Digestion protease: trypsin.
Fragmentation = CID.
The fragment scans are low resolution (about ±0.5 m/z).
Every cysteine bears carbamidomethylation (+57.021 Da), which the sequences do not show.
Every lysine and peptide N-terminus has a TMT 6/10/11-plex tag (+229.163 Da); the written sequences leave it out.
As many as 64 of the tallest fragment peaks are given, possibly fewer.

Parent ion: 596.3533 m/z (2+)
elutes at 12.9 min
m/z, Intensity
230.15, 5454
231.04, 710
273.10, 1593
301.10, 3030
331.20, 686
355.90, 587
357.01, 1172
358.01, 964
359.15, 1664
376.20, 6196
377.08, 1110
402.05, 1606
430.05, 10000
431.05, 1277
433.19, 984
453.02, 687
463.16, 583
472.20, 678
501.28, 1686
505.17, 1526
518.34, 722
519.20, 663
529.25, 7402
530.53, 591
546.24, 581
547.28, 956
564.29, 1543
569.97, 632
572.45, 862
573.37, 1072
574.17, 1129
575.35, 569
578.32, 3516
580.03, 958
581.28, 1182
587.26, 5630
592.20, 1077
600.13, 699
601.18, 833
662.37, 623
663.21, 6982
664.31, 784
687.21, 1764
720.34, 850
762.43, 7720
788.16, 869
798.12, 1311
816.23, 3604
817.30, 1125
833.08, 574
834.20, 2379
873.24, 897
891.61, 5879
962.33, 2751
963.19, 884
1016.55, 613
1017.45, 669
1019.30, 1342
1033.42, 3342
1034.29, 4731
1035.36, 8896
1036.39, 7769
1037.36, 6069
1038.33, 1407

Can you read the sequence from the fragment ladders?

With m/z 596.3533 and charge 2+, the precursor has a neutral mass of 1190.692 Da.

From the C-terminus, the y series, with water plus one proton (19.018) as its origin:
y1 376.20: +357.18 = K(+229.16)
y2 505.17: +128.97 = E
y3 592.20: +87.03 = S
y4 663.21: +71.01 = A
y5 762.43: +99.22 = V
y6 891.61: +129.18 = E
Delta (MH+ - last y): 300.09 = A with the terminal +229.16

Beginning at a proton (1.007), read the b ions from the N-terminus:
b1 301.10: +300.09 = A with the terminal +229.16
b2 430.05: +128.95 = E
b3 529.25: +99.20 = V
b4 600.13: +70.88 = A
b5 687.21: +87.08 = S
b6 816.23: +129.02 = E
From the final b ion to the whole peptide (MH+ minus water): 357.46 = K(+229.16)

The spectrum is assigned to AEVASEK, calculated mass 1190.691 Da.

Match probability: 99%
Interpreted peaks: b2 = 430.05, y5 = 762.43, b3 = 529.25, y4 = 663.21, y1 = 376.20, y6 = 891.61, p-H2O++ = 587.26, b6 = 816.23, b1 = 301.10, b5 = 687.21, a3 = 501.28, y1-NH3 = 359.15, a2 = 402.05, a1 = 273.10, y2 = 505.17, b2 M+1 = 431.05, y3-H2O = 574.17, b6 M+1 = 817.30, y1 M+1 = 377.08, y3 = 592.20, y4 M+1 = 664.31, b4 = 600.13